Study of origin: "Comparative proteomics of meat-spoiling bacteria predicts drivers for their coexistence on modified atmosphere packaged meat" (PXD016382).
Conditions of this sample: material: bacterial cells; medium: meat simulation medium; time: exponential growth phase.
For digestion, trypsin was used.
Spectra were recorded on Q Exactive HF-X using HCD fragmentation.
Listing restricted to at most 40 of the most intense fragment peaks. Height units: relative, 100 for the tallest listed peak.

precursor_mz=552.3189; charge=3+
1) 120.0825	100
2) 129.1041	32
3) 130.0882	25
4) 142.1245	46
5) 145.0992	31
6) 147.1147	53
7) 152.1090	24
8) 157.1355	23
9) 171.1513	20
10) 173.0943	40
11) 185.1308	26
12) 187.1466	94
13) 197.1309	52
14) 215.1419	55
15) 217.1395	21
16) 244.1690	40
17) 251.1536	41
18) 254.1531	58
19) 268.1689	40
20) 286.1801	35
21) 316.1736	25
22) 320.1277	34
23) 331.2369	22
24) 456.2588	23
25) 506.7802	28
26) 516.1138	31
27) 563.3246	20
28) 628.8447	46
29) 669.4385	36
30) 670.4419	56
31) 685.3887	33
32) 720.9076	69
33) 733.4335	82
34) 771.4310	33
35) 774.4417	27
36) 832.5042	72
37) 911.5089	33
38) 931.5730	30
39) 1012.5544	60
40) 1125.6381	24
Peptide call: LTALMITHNLTDALK (prob. 0.99)
Theoretical neutral mass: 1653.9124 Da | Explained intensity: 58% | Cleavages seen: 10 of 14 | Species: Leuconostoc gasicomitatum | Precursor neutral mass: 1653.935 Da | Residues whose order the peaks leave open: N9-D12, A13-L14
Peaks accounted for:
1) 120.0825	100 (n/a)
2) 129.1041	32 (y1-H2O)
3) 130.0882	25 (y1-NH3)
4) 142.1245	46 (n/a)
5) 145.0992	31 (internal-TA-CO)
6) 147.1147	53 (y1)
7) 152.1090	24 (n/a)
8) 157.1355	23 (internal-AL-CO)
9) 171.1513	20 (n/a)
10) 173.0943	40 (internal-TA)
11) 185.1308	26 (internal-AL)
12) 187.1466	94 (a2)
13) 197.1309	52 (b2-H2O)
14) 215.1419	55 (b2)
15) 217.1395	21 (n/a)
16) 244.1690	40 (n/a)
17) 251.1536	41 (n/a)
18) 254.1531	58 (n/a)
19) 268.1689	40 (b3-H2O)
20) 286.1801	35 (b3)
21) 316.1736	25 (internal-ALM)
22) 320.1277	34 (n/a)
23) 331.2369	22 (y3)
24) 456.2588	23 (y8++)
25) 506.7802	28 (y9++)
26) 516.1138	31 (n/a)
27) 563.3246	20 (y10++)
28) 628.8447	46 (y11++)
29) 669.4385	36 (n/a)
30) 670.4419	56 (n/a)
31) 685.3887	33 (y12++)
32) 720.9076	69 (y13++)
33) 733.4335	82 (n/a)
34) 771.4310	33 (y14++)
35) 774.4417	27 (y7)
36) 832.5042	72 (n/a)
37) 911.5089	33 (y8)
38) 931.5730	30 (n/a)
39) 1012.5544	60 (y9)
40) 1125.6381	24 (y10)